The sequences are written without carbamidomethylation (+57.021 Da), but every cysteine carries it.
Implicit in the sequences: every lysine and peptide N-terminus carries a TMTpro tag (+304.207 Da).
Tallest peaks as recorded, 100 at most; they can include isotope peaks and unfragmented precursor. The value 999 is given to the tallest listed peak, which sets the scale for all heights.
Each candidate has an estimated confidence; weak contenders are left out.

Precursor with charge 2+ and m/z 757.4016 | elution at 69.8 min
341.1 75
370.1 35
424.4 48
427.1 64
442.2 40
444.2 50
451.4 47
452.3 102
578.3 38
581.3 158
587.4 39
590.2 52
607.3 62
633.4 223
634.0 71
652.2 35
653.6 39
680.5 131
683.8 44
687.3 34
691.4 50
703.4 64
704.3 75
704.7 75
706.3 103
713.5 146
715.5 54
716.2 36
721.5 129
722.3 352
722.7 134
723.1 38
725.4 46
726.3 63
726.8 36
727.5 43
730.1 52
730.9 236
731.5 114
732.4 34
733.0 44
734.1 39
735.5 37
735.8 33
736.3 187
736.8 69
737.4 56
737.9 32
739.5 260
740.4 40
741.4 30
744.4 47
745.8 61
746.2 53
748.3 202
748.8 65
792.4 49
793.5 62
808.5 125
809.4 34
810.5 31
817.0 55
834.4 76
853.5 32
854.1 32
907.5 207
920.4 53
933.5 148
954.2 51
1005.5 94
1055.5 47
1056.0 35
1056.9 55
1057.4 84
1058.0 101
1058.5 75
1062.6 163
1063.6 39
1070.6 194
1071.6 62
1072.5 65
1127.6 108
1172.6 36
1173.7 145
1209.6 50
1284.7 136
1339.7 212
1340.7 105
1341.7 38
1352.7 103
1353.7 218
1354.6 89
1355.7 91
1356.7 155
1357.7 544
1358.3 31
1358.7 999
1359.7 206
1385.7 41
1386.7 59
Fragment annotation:
444.2	y4
607.3	y5
706.3	y6
834.4	y7
933.5	y8
1062.6	y9
452.3	b1
581.3	b2
680.5	b3
808.5	b4
907.5	b5
1070.6	b6
1127.6	b7
1339.7	b9
424.4	a1
748.3	precursor-H2O++
809.4	b4 iso1
1063.6	y9 iso1
1071.6	b6 iso1
1340.7	b9 iso1
Leading candidate: FEVQVYGPDR
Estimated confidence: 0.99
Modified residues: only the fixed ones | Matched intensity: 24% | Bond coverage: 8 of 9 | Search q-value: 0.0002 | Protein match: Ig-like domain repeat protein (KY5_3740, A0A291QB17) | Protein positions: 591-600 | Taxon: Streptomyces formicae | Measured neutral mass: 1512.789 Da | Order not fixed by the main ion series: P8-D9

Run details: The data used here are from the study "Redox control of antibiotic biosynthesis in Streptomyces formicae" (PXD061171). Sample from Streptomyces formicae. Sample conditions: material: whole-cell biomass; medium: SFM agar; time: 5 days growth. The protease here was trypsin. The spectra come from Orbitrap Eclipse, and fragmentation was by CID. Expect fragment mass errors of up to 0.5 m/z.